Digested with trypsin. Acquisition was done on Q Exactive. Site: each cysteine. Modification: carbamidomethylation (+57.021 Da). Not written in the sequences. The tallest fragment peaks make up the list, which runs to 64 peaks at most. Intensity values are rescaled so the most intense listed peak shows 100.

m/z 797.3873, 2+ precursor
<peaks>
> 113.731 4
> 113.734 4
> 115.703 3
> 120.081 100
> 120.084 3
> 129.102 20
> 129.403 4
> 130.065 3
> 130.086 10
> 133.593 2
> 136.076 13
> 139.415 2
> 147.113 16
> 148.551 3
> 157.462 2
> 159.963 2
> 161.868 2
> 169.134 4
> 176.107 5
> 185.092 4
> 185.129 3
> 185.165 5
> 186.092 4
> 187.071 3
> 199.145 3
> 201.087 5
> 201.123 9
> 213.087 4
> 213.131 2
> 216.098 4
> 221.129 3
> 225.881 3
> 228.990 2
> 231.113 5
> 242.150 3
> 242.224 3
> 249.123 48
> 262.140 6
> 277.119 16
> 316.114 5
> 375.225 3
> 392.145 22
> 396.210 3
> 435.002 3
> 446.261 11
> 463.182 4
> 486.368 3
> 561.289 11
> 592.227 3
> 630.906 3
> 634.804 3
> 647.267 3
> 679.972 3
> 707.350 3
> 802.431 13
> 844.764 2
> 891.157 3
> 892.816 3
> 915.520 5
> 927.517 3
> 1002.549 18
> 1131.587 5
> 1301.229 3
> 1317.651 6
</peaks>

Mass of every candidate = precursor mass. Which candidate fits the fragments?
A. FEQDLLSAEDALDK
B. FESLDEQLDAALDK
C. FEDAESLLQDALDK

Best fit: C
Matched fragment ions of the b and y series: 7 for A, 6 for B and 14 for C.

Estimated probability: 99%
Peaks accounted for: 120.081 (imm(F)), 129.102 (y1-H2O), 130.086 (y1-NH3), 147.113 (y1), 185.129 (int AL), 187.071 (int DA), 201.087 (int AE), 201.123 (int SL), 242.150 (int LQ), 249.123 (a2), 262.140 (y2), 277.119 (b2), 316.114 (int EDA), 375.225 (y3), 392.145 (b3), 446.261 (y4), 463.182 (b4), 561.289 (y5), 592.227 (b5), 802.431 (y7), 915.520 (y8), 1002.549 (y9), 1131.587 (y10), 1317.651 (y12)